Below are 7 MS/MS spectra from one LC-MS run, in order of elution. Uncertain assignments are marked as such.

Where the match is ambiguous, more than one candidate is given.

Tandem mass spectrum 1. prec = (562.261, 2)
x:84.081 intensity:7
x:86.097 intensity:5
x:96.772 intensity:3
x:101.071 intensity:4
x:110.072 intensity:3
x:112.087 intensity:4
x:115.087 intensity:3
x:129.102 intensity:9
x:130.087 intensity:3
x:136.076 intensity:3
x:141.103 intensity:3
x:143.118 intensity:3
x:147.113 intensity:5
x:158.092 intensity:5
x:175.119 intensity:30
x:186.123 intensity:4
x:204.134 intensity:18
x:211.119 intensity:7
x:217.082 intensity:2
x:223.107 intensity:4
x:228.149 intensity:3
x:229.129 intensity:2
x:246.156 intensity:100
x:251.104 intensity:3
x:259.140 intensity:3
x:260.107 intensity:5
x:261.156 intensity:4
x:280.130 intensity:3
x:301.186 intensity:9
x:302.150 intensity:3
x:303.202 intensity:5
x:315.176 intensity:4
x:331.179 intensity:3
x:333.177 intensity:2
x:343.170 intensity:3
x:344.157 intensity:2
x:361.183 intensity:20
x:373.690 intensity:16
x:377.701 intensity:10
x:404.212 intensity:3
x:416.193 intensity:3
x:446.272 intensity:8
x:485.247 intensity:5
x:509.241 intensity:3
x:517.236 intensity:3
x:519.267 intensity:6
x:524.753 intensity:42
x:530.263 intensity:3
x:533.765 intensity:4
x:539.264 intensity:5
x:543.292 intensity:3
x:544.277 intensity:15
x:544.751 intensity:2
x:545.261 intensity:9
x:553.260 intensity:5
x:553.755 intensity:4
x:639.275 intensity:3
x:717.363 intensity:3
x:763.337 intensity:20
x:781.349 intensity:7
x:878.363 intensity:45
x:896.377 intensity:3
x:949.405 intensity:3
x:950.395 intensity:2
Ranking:
* ARQEYDN[+0.9840]AR, probability 99%
Fragment matches: 246.156 [y2], 878.363 [b7], 175.119 [y1], 361.183 [y3], 763.337 [b6], 211.119 [b2-NH3], 158.092 [y1-NH3], 553.260 [precursor-H2O²⁺], 485.247 [b4], 101.071 [imm(Q)], 112.087 [imm(R-NH3)], 639.275 [y5], 228.149 [b2], 896.377 [y7], 343.170 [y3-H2O], 949.405 [b8], 136.076 [imm(Y)], 229.129 [y2-NH3], 344.157 [y3-NH3]

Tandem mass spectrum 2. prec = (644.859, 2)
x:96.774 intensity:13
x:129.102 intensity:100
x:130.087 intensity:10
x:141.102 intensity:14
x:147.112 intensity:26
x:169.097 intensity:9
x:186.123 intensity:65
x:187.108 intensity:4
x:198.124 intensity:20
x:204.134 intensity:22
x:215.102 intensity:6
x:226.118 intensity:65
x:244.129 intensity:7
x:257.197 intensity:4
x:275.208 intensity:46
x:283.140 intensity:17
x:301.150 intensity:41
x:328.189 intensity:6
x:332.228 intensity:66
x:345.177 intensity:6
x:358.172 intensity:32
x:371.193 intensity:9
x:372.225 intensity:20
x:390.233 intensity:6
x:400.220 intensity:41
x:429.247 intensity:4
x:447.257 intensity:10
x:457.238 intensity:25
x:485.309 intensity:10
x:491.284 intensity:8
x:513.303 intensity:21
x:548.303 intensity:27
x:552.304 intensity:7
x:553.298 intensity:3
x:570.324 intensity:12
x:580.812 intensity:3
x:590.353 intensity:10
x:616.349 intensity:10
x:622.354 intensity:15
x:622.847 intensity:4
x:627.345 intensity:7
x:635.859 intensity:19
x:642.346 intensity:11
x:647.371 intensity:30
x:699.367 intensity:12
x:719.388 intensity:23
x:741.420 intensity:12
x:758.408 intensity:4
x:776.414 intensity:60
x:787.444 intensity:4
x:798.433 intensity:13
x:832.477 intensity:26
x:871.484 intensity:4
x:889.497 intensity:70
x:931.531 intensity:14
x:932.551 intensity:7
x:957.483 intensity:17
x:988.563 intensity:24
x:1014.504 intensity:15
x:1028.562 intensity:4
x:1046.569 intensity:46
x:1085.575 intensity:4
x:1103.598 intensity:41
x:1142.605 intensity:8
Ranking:
* GKDVIEVTD[+57.0215]KK, probability 55%
* GKDVIE[+57.0215]VTDKK, probability 10%
* GKDVIEVTDK[+57.0215]K, probability 5%
These differ only in where the modification sits.
Fragment matches (best match): 129.102 [y1-H2O], 889.497 [y7], 186.123 [b2], 776.414 [y6], 275.208 [y2], 400.220 [b4], 301.150 [b3], 1103.598 [y9], 647.371 [y5], 548.303 [y4], 147.112 [y1], 988.563 [y8], 513.303 [b5], 372.225 [a4], 635.859 [precursor-H2O²⁺], 283.140 [b3-H2O], 1014.504 [b9], 741.420 [b7], 642.346 [b6], 485.309 [a5], 616.349 [y10²⁺], 447.257 [y3], 130.087 [y1-NH3], 169.097 [b2-NH3], 1142.605 [b10], 244.129 [internal KD], 552.304 [y9²⁺], 328.189 [internal DVI], 215.102 [internal DV], 1085.575 [y9-H2O], 758.408 [y6-H2O], 257.197 [y2-H2O], 871.484 [y7-H2O], 187.108 [internal DV-CO], 429.247 [y3-H2O]

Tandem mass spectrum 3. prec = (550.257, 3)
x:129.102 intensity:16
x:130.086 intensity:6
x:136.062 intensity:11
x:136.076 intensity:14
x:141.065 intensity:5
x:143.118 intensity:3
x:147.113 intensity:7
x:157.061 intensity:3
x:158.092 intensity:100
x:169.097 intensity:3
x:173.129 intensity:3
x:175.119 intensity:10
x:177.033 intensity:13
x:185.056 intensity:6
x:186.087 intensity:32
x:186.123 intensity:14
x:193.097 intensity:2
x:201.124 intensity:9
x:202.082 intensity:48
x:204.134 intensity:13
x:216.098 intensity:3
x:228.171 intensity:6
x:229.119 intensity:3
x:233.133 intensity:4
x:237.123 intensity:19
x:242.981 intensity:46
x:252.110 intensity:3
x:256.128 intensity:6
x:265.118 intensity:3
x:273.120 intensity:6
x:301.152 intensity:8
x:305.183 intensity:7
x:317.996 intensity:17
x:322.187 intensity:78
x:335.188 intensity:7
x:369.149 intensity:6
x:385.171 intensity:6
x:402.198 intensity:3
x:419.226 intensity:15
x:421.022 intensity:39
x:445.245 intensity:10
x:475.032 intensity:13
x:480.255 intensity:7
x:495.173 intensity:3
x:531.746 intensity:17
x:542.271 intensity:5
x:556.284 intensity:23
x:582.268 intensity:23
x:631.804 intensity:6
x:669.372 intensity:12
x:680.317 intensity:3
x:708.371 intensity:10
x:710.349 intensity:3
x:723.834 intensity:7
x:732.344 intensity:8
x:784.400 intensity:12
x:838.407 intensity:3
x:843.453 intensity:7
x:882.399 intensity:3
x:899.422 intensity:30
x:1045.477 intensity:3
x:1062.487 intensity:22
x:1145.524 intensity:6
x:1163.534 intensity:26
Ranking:
* [+57.0215]-GASNVTYDDIHNTGK, probability 70%
Fragment matches: 158.092 [a2], 202.082 [internal SN], 186.087 [b2], 899.422 [y8], 1163.534 [y10], 556.284 [y5], 582.268 [y10²⁺], 1062.487 [y9], 237.123 [internal TY-CO], 531.746 [y9²⁺], 129.102 [y1-H2O], 419.226 [y4], 136.076 [imm(Y)], 186.123 [y2-H2O], 204.134 [y2], 784.400 [y7], 669.372 [y6], 201.124 [internal VT], 301.152 [internal SNV], 732.344 [y13²⁺], 335.188 [y6²⁺], 305.183 [y3], 723.834 [y13-NH3²⁺], 147.113 [y1], 631.804 [y11²⁺], 273.120 [b3], 1145.524 [y10-H2O], 369.149 [b4-H2O], 130.086 [y1-NH3], 402.198 [y4-NH3], 173.129 [internal VT-CO], 495.173 [internal TYDD], 229.119 [internal DI], 252.110 [internal HN], 882.399 [y8-NH3], 680.317 [y12-NH3²⁺], 265.118 [internal TY], 216.098 [internal NT]

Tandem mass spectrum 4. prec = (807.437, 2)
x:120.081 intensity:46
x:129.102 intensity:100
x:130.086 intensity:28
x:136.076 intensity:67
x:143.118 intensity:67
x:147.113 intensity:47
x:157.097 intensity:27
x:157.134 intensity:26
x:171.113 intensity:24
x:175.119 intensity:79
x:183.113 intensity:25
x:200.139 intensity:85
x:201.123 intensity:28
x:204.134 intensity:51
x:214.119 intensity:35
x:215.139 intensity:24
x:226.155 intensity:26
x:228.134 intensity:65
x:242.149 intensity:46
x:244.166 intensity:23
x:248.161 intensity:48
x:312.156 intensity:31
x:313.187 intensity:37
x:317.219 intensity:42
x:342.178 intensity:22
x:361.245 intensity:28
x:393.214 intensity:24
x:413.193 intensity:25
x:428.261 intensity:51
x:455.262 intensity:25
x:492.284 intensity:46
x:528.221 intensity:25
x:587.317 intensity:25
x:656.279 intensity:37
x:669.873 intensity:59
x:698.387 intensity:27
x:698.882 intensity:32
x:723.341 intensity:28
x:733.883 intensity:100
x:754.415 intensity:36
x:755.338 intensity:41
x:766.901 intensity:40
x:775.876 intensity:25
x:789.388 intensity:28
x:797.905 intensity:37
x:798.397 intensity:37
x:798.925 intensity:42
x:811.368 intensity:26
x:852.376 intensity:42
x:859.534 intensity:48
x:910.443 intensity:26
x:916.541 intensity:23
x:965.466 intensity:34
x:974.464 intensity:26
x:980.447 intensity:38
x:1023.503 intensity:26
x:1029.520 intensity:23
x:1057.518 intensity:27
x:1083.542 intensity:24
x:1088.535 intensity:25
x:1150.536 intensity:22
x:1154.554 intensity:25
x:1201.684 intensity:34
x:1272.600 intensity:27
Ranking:
* AFH[+57.0215]DQVGITGAVLTK, probability 35%
* [+57.0215]-AFHDQVGITGAVLTK, probability 30%
These differ only in where the modification sits.
Fragment matches (best match): 129.102 [y1-H2O], 228.134 [internal GAV], 248.161 [y2], 859.534 [y9], 147.113 [y1], 120.081 [imm(F)], 798.925 [precursor-NH3²⁺], 755.338 [b6], 656.279 [b5], 1201.684 [y12], 361.245 [y3], 130.086 [y1-NH3], 698.387 [y13²⁺], 1154.554 [b11], 528.221 [b4], 413.193 [b3]

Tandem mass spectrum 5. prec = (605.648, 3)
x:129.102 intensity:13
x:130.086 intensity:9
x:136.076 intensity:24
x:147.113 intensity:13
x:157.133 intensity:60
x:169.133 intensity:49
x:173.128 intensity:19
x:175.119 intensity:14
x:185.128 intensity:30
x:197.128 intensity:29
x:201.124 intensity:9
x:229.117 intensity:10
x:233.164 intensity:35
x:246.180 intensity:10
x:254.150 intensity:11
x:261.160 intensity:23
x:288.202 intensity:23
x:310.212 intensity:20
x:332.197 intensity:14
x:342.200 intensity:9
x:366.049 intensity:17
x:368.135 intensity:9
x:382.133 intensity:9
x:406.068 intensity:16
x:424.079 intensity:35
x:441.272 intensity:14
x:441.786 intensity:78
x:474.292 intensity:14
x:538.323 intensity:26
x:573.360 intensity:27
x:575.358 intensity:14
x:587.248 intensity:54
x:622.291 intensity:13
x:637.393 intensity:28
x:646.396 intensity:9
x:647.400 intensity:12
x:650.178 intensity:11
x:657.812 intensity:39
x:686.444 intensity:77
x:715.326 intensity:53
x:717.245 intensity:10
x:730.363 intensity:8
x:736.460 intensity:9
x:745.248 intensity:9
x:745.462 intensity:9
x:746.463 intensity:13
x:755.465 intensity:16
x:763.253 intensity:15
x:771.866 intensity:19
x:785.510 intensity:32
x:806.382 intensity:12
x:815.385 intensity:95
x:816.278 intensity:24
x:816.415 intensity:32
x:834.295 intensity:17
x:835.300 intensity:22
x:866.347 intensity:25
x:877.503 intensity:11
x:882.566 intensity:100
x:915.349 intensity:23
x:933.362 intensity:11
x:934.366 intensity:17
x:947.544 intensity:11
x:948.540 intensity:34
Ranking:
* QNQPEIAVPVLVEVVK, carrying an iron(III) ion in place of three protons (+52.911 Da) at an undetermined site, probability 90%
Fragment matches: 882.566 [y8], 441.786 [y8²⁺], 686.444 [y6], 785.510 [y7], 637.393 [internal PVLVEV], 573.360 [y5], 538.323 [internal PVLVE], 816.278 [b7-H2O], 915.349 [b8-H2O], 310.212 [internal PVL], 173.128 [y3²⁺], 834.295 [b7], 763.253 [b6], 474.292 [y4], 441.272 [internal VLVE], 147.113 [y1], 129.102 [y1-H2O], 933.362 [b8], 650.178 [b5], 246.180 [y2], 342.200 [internal LVE], 130.086 [y1-NH3], 745.248 [b6-H2O]

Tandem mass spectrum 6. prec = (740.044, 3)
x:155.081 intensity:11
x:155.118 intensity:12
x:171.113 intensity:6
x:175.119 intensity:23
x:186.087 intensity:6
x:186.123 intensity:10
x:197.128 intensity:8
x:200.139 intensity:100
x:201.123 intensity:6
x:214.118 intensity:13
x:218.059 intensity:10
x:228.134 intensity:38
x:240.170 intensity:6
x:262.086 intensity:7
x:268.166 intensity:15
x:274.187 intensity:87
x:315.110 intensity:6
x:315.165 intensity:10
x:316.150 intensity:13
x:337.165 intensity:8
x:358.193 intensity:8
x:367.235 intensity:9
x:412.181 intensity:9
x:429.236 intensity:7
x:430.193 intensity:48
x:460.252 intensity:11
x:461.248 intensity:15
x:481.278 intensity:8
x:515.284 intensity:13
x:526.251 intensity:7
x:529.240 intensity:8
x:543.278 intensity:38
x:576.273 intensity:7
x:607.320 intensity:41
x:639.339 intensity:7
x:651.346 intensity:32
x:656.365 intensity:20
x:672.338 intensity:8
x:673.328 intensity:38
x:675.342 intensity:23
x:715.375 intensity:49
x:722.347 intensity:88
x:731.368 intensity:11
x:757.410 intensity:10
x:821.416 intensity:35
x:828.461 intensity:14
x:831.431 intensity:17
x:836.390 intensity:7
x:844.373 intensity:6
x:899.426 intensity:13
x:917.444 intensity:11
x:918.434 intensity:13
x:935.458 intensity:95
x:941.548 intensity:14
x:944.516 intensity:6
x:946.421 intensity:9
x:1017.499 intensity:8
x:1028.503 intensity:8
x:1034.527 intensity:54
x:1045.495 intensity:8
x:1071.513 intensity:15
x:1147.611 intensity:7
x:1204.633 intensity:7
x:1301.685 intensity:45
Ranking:
* [+57.0215]-GISDIITC[+57.0215]PGLVNVDFADVR, probability 65%
Fragment matches: 200.139 [a2], 935.458 [y8], 722.347 [y6], 274.187 [y2], 1034.527 [y9], 430.193 [b4], 1301.685 [y12], 607.320 [y5], 228.134 [b2], 543.278 [b5], 821.416 [y7], 651.346 [y12²⁺], 175.119 [y1], 656.365 [b6], 1071.513 [b10], 268.166 [internal PGL], 316.150 [internal ISD], 899.426 [b8-H2O], 214.118 [internal VN], 515.284 [a5], 918.434 [y8-NH3], 731.368 [y13²⁺], 917.444 [b8], 155.081 [internal PG], 460.252 [y4], 186.123 [internal VN-CO], 315.165 [b3], 757.410 [b7], 367.235 [internal PGLV], 412.181 [b4-H2O], 1017.499 [y9-NH3], 481.278 [internal PGLVN], 429.236 [internal ISDI], 1147.611 [y10], 1204.633 [y11], 262.086 [internal TC[+57.0215]], 201.123 [internal IS], 171.113 [internal GL], 315.110 [internal C[+57.0215]PG]

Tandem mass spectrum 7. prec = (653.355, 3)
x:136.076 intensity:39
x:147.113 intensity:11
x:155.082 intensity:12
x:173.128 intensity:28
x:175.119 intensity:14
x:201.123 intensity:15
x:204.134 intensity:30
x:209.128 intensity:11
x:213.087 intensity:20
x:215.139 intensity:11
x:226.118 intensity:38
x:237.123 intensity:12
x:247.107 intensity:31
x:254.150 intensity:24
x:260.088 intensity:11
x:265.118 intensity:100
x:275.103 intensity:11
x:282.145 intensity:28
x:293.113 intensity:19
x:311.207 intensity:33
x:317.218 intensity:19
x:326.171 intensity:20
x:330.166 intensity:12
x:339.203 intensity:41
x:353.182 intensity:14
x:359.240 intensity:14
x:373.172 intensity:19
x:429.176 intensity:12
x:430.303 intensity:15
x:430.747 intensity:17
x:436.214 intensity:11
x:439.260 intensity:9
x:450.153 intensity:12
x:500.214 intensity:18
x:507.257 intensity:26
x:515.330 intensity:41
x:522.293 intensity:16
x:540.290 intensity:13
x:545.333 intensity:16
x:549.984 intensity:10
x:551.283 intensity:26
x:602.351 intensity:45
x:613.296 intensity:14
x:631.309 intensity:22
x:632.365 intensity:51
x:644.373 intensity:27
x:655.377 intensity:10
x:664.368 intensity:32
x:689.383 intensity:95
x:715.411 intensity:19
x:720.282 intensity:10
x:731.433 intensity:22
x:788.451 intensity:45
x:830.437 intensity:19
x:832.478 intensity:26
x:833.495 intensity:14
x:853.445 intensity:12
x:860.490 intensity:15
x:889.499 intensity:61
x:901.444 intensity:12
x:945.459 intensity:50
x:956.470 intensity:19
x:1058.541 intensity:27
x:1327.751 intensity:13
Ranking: no confident match

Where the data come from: The protease here was trypsin. The mass spectrometer used was Q Exactive, with HCD as the fragmentation method.